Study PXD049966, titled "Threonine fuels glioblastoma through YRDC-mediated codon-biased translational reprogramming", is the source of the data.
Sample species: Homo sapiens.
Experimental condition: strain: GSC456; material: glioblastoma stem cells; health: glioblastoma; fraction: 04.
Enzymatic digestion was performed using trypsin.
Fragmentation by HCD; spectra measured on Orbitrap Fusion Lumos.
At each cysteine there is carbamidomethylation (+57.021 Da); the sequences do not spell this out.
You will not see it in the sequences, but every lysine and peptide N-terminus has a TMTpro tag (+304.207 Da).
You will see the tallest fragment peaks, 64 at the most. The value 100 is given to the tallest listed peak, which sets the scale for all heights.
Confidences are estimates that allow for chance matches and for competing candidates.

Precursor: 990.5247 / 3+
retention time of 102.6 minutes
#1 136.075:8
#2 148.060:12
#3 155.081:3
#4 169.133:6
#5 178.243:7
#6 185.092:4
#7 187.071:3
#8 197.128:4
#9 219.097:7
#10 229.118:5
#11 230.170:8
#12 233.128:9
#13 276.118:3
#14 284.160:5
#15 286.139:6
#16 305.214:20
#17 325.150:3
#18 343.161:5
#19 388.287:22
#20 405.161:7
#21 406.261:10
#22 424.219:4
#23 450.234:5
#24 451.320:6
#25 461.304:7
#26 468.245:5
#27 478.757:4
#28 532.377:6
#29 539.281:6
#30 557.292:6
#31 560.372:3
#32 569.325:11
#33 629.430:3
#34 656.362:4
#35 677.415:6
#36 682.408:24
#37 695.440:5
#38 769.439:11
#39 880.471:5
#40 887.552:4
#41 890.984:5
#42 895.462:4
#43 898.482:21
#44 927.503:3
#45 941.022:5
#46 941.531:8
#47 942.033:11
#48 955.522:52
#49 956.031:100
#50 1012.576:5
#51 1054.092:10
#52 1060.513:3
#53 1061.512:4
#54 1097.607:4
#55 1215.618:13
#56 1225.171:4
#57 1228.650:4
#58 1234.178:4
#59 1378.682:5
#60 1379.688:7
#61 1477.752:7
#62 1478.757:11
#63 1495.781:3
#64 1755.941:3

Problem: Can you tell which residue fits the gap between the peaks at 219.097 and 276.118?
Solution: The peaks are 57.021 apart, matching glycine (G) with residue mass 57.021.

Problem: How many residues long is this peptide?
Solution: Residues: 22.

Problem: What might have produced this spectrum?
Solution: TYLSEGPYYVKPVSTTAVEGAE
Assignment confidence: confident

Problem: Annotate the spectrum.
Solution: 136.075 Y immonium, 148.060 y1, 219.097 y2, 276.118 y3, 284.160 PVS internal, 286.139 VEG internal, 305.214 whole tag, 405.161 y4, 406.261 b1, 557.292 PVSTTA internal, 569.325 b2, 629.430 VKP internal, 682.408 b3, 695.440 YVK internal, 769.439 b4, 880.471 b5-H2O, 898.482 b5, 1060.513 y11, 1061.512 y11 iso1, 1215.618 b8, 1378.682 b9, 1379.688 b9 iso1, 1477.752 b10, 1478.757 b10 iso1